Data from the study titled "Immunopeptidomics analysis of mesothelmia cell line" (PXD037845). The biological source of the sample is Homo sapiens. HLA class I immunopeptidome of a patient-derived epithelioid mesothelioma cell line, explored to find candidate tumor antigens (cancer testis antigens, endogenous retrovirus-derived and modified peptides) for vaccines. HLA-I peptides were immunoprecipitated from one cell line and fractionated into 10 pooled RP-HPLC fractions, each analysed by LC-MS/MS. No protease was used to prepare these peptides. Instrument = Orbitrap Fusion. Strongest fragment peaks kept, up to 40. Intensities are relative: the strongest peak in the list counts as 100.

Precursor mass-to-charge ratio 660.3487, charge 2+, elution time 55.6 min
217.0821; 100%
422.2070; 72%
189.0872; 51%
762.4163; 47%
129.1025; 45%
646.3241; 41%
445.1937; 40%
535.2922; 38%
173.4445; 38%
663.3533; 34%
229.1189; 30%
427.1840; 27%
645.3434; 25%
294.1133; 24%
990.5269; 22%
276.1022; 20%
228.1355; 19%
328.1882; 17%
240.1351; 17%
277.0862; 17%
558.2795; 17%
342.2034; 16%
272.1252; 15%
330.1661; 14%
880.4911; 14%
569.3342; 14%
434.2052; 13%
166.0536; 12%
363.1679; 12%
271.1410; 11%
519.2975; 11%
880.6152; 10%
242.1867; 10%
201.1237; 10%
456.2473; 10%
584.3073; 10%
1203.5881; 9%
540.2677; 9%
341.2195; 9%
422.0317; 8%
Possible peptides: {"SEIDLVQIKQM[+15.9949]": "confident"}
Modified residues: oxidation on M11 | Formula: C56H98N14O20S | Error: +2.0 ppm | Backbone bonds with an ion: 9 of 10 | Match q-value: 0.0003 | Protein match: Annexin A7 (ANXA7, P20073) | Order not fixed by the main ion series: S1-E2
Annotated peaks:
y1 +M[+15.9949]: 166.0536
y2 +Q: 294.1133
y3 +K: 422.2070
y4 +I: 535.2922
y5 +Q: 663.3533
y6 +V: 762.4163
y8 +DL: 990.5269
b2 +SE: 217.0821
b3 +I: 330.1661
b4 +D: 445.1937
b5 +L: 558.2795
y2-H2O: 276.1022
y2-NH3: 277.0862
y5-NH3: 646.3241
b4-H2O: 427.1840
b5-H2O: 540.2677
a2: 189.0872
internal-ID-CO: 201.1237
internal-VQ: 228.1355
internal-ID: 229.1189
internal-IK: 242.1867
internal-DLV: 328.1882
internal-LVQ: 341.2195
internal-IDL: 342.2034
internal-DLVQ: 456.2473